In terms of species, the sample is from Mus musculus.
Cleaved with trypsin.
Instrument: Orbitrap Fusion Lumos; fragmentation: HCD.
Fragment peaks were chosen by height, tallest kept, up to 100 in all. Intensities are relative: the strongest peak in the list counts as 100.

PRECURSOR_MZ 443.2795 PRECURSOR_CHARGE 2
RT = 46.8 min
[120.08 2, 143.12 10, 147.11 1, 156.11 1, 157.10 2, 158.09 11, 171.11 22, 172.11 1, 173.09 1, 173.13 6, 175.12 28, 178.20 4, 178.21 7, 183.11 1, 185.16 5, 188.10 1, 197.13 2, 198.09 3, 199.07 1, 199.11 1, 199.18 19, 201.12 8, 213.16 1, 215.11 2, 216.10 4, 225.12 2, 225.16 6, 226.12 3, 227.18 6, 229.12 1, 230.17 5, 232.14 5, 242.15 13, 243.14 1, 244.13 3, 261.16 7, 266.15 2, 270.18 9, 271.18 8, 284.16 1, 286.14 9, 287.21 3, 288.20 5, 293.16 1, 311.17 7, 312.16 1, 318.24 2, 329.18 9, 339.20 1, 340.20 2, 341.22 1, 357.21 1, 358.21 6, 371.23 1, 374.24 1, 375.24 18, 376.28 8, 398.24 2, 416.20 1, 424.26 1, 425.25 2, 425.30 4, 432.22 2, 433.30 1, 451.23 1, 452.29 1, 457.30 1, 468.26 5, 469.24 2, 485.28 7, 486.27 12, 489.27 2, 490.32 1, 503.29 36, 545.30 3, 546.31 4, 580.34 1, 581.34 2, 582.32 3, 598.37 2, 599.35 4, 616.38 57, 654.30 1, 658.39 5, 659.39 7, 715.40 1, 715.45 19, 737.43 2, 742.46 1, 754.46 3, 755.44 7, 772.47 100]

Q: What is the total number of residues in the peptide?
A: The peptide has 8 residues.

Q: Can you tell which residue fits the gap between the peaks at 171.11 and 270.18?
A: That is a gap of 99.07, so it matches valine (V) (residue mass 99.07).

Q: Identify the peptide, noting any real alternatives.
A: IGVLQSLR
How sure: very high, 99%

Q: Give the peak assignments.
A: 143.12 is a2 | 157.10 is internal GV | 158.09 is y1-NH3 | 171.11 is b2 | 173.13 is internal SL-CO | 175.12 is y1 | 183.11 is internal SL-H2O | 185.16 is internal VL-CO | 188.10 is internal QS-CO | 198.09 is internal QS-H2O | 201.12 is internal SL | 213.16 is internal VL | 216.10 is internal QS | 242.15 is internal LQ | 243.14 is y4-H2O^2+ | 270.18 is b3 | 271.18 is y2-NH3 | 288.20 is y2 | 311.17 is internal LQS-H2O | 329.18 is internal LQS | 341.22 is internal VLQ | 358.21 is y3-NH3 | 375.24 is y3 | 398.24 is internal GVLQ | 485.28 is y4-H2O | 486.27 is y4-NH3 | 503.29 is y4 | 580.34 is b6-H2O | 599.35 is y5-NH3 | 616.38 is y5 | 715.45 is y6 | 754.46 is y7-H2O | 755.44 is y7-NH3 | 772.47 is y7

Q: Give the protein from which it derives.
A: Tryptophan 2,3-dioxygenase (Tdo2, P48776), residues 165 to 172.

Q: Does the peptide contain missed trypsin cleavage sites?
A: There are none.

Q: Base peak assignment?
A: Ion y7 is the peak at m/z 772.47: the last 7 residues (GVLQSLR), charge 1+.